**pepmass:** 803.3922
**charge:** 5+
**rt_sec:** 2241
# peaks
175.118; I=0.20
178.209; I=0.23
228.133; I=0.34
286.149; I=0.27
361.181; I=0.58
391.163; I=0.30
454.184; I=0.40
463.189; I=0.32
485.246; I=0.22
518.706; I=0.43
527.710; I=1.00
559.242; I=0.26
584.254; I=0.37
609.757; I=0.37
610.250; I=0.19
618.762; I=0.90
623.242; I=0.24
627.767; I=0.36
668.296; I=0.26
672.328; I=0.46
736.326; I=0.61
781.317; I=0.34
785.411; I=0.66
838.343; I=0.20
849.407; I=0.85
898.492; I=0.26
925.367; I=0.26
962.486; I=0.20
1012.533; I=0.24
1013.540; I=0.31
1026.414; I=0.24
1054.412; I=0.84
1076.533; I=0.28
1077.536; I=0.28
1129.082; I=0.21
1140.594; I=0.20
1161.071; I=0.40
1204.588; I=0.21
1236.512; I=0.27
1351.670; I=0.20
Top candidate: ERHNEDGSELSVLNLGPTHPATHGIFQNILLM[Oxidation]DGER (90%)
Modified residues: oxidation on M32
Formula: C171H270N52O58S
Precursor mass error: -6.3 ppm
Share of listed intensity explained: 89%
Cleavages seen: 16 of 35
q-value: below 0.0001
Source protein: NADH-quinone oxidoreductase subunit D (nuoD, A5FKI7)
Location: 18-53
Measured neutral mass: 4011.925 Da
Fragment annotation:
y1: 175.118
internal-LN: 228.133
b2: 286.149
y3: 361.181
b6 2+: 391.163
b8-H2O 2+: 454.184
b8 2+: 463.189
b9-H2O 2+: 518.706
b9 2+: 527.710
y5-CH4SO: 559.242
b10 2+: 584.254
b11-H2O 2+: 618.762
y5: 623.242
b11 2+: 627.767
b12-H2O 2+: 668.296
y6-CH4SO: 672.328
y6: 736.326
b6: 781.317
y7-CH4SO: 785.411
b7: 838.343
y7: 849.407
y8-CH4SO: 898.492
b8: 925.367
y8: 962.486
y9-CH4SO: 1012.533
y9-CH4SO isotope: 1013.540
a9: 1026.414
b9: 1054.412
y9: 1076.533
y9 isotope: 1077.536
y10-CH4SO: 1140.594
y10: 1204.588
b11-H2O: 1236.512
y11: 1351.670

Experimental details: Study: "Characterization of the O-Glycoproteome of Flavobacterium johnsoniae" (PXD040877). Species of origin: Flavobacterium johnsoniae UW101. Conditions of this sample: strain: UW101; material: soluble fraction; extract: SDS-PAGE gel bands, trypsin digest. The protein sample was treated with trypsin for digestion. The measurements were made on Orbitrap Fusion Lumos.